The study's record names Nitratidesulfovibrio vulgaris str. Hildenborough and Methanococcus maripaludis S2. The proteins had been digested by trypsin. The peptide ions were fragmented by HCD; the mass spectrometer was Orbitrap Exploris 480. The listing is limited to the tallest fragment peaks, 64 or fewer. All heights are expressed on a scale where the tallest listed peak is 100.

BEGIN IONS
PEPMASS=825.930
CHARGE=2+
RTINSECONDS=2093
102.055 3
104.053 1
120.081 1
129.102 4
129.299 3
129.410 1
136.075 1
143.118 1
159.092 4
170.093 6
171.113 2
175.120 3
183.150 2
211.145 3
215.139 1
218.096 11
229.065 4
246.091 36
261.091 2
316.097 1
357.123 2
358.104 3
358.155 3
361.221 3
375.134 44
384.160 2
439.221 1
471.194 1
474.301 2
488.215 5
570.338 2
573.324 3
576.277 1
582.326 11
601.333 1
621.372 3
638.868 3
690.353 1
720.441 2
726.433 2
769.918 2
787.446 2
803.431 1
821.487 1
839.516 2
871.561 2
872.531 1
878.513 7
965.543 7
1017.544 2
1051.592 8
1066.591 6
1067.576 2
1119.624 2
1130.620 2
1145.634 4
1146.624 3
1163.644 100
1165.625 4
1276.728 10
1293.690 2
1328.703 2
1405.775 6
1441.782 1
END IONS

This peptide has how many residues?
Peptide length = 15 residues.

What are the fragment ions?
| m/z | ion |
|---|---|
| 1163.644 | y11 |
| 375.134 | b3 |
| 246.091 | b2 |
| 582.326 | y11++ |
| 218.096 | a2 |
| 1276.728 | y12 |
| 965.543 | y9 |
| 878.513 | y8 |
| 1066.591 | y10 |
| 1405.775 | y13 |
| 488.215 | b4 |
| 229.065 | b2-NH3 |
| 1145.634 | y11-H2O |
| 102.055 | Imm-E |
| 361.221 | y3 |
| 621.372 | y5 |
| 638.868 | y12++ |
| 358.104 | b3-NH3 |
| 211.145 | int LP |
| 573.324 | y11-H2O++ |
| 175.120 | y1 |
| 1146.624 | y11-NH3 |
| 261.091 | int ME |
| 183.150 | int LP-CO |
| 720.441 | y6 |
| 357.123 | b3-H2O |
| 474.301 | y4 |
| 120.081 | Imm-F |
| 104.053 | Imm-M |
| 471.194 | b4-NH3 |
| 821.487 | y7 |

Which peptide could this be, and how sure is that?
NMELPTSGTVFISVR (confidence 0.99)

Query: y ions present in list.
y1, y3, y4, y5, y6, y7, y8, y9, y10, y11, y12 and y13.

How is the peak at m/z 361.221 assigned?
Ion: y3. m/z: 361.221. Corresponds to the last 3 residues (SVR), charge 1+.

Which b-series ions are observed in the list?
b2, b3 and b4.

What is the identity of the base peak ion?
m/z 1163.644 is labelled y11, which refers to the last 11 residues (PTSGTVFISVR), charge 1+.